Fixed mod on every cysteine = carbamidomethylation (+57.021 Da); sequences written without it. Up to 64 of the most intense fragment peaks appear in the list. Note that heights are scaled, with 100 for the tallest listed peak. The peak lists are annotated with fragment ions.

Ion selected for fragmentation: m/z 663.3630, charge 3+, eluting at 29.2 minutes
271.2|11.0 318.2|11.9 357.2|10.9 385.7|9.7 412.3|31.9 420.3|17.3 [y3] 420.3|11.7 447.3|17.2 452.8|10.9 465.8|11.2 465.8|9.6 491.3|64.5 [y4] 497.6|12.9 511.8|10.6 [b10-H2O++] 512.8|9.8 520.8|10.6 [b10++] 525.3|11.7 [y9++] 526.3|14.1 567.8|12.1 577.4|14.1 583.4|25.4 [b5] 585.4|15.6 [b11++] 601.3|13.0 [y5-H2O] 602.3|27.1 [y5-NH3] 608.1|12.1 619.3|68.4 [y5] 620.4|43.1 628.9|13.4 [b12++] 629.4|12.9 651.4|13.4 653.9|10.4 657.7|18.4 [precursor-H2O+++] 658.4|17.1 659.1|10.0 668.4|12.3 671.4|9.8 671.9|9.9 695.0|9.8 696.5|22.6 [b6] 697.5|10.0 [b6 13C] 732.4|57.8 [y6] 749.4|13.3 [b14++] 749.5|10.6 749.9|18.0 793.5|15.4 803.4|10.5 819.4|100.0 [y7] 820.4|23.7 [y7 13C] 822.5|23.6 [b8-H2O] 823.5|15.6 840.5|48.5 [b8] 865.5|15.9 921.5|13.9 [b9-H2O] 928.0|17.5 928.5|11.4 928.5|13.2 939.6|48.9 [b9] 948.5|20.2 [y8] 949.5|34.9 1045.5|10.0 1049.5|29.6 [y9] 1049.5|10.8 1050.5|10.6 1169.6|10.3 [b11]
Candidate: LKVNQIGSVTESIQACKL 50%; or LKVNQIGSVTESLQACKL 50%

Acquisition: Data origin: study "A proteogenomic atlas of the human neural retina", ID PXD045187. The sample was prepared from Homo sapiens. Conditions of this sample: material: neural retina; clinical group: healthy (no visual impairment). Digestion protease: chymotrypsin. Mass spectrometer used: timsTOF Pro 2. Fragment m/z values are accurate only to about 0.5.